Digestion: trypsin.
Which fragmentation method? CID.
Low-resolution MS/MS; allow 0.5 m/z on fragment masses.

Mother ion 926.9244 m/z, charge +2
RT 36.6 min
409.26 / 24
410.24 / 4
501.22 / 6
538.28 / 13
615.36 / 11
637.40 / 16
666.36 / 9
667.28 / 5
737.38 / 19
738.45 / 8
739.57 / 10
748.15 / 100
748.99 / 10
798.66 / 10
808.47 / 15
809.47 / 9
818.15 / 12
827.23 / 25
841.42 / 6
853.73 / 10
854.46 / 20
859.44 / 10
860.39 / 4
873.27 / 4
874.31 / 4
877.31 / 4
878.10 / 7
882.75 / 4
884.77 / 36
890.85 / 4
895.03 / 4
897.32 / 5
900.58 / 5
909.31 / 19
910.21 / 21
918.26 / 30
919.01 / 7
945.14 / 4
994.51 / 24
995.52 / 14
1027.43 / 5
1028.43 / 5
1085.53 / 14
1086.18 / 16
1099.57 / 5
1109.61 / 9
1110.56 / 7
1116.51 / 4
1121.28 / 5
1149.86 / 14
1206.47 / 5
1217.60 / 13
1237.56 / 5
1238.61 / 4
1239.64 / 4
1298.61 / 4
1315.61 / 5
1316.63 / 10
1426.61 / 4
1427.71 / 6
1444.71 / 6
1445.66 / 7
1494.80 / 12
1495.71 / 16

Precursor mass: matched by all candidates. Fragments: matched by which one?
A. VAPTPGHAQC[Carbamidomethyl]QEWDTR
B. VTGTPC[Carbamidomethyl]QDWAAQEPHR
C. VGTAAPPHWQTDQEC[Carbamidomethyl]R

Selected: B, VTGTPC[Carbamidomethyl]QDWAAQEPHR. Match counts for b and y ions: 4 for A, 17 for B and 3 for C.

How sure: 0.99
Peak identities: y12++ at 748.15; precursor-H2O++ at 918.26; y14++ at 827.23; y3 at 409.26; y8 at 994.51; y6 at 737.38; y7 at 808.47; y8 isotope at 995.52; y4 at 538.28; y12 at 1494.80; b8 at 859.44; y13++ at 798.66; y7 isotope at 809.47; y5 at 666.36; y9 at 1109.61; y6 isotope at 738.45; y9 isotope at 1110.56; b13-NH3 at 1427.71; b13 at 1444.71; b8-H2O at 841.42; b12 at 1315.61; b9-NH3 at 1028.43; y10 at 1237.56; y5 isotope at 667.28; b9-H2O at 1027.43; b10-NH3 at 1099.57; b8 isotope at 860.39; b13-H2O at 1426.61; b10 at 1116.51; y10 isotope at 1238.61; y3 isotope at 410.24; b12-NH3 at 1298.61